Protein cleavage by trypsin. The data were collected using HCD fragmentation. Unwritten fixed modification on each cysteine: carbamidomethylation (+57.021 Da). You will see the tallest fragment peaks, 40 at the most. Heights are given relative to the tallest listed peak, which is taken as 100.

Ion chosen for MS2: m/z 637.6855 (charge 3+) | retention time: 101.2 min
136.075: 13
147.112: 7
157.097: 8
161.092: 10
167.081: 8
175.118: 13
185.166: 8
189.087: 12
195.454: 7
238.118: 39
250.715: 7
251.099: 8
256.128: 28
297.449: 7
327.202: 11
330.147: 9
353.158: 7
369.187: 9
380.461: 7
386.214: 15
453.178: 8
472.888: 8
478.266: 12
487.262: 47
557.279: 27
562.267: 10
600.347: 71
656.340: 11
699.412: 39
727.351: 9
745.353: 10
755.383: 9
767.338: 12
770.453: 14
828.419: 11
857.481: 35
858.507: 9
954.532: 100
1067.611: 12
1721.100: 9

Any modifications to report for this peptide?
The answer is no.

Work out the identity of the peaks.
ion	m/z
y1	175.118
y3	386.214
y4	487.262
y5	600.347
y6	699.412
y7	770.453
y8	857.481
y9	954.532
y10	1067.611
b2	189.087
b7	745.353
y3-NH3	369.187
a2	161.092
internal PSA-H2O	238.118
internal PSA	256.128
internal NLV	327.202
internal PMT	330.147
internal PMTNLV	656.340

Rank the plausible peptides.
TSPMTNLVLPSAVLTPNR (secure)

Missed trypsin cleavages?
Zero missed sites.

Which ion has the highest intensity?
m/z: 954.532 | Ion: y9 | Description: the last 9 residues (PSAVLTPNR), charge 1+

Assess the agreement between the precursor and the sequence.
The error is +2.7 ppm, given a calculated m/z of 637.6838.

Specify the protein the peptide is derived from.
WD repeat, SAM and U-box domain-containing protein 1 (WDSUB1, Q8N9V3), residues 444 to 461.